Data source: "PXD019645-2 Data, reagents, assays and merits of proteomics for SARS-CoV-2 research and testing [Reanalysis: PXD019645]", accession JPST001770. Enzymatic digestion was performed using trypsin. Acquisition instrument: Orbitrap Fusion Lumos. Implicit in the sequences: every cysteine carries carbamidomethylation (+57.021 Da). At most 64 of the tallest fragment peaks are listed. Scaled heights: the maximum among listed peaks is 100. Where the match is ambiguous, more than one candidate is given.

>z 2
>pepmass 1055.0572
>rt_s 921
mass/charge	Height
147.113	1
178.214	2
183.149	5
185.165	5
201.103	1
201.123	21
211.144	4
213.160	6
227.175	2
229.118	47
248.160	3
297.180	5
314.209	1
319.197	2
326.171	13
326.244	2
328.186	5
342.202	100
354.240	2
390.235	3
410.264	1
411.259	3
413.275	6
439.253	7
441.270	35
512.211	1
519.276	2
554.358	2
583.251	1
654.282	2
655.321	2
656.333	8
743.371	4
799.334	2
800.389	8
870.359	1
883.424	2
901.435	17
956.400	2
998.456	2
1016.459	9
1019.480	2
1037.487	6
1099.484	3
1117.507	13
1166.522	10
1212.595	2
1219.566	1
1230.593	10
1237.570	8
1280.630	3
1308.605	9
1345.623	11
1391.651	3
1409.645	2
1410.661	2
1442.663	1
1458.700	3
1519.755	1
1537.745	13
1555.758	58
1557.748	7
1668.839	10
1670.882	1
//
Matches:
1. DILVLPLDLTDTGSHEAATK (0.99)
PTMs: none | Molecular formula: C92H153N23O33 | Precursor mass error: -0.1 ppm | Backbone bonds with an ion: 18 of 19 | Neutral mass: 2108.100 Da | Order not fixed by the main ion series: D1-I2
Peaks accounted for: 147.113: y1; 248.160: y2; 319.197: y3; 390.235: y4; 519.276: y5; 656.333: y6; 743.371: y7; 800.389: y8; 901.435: y9; 1016.459: y10; 1117.507: y11; 1230.593: y12; 1345.623: y13; 1458.700: y14; 1555.758: y15; 1668.839: y16; 229.118: b2; 342.202: b3; 441.270: b4; 554.358: b5; 883.424: y9-H2O; 998.456: y10-H2O; 1537.745: y15-H2O; 201.123: a2; 314.209: a3; 413.275: a4; 183.149: internal LP-CO; 185.165: internal LV-CO; 211.144: internal LP; 213.160: internal LV; 227.175: internal IL; 326.171: internal PLD; 326.244: internal ILV; 439.253: internal LPLD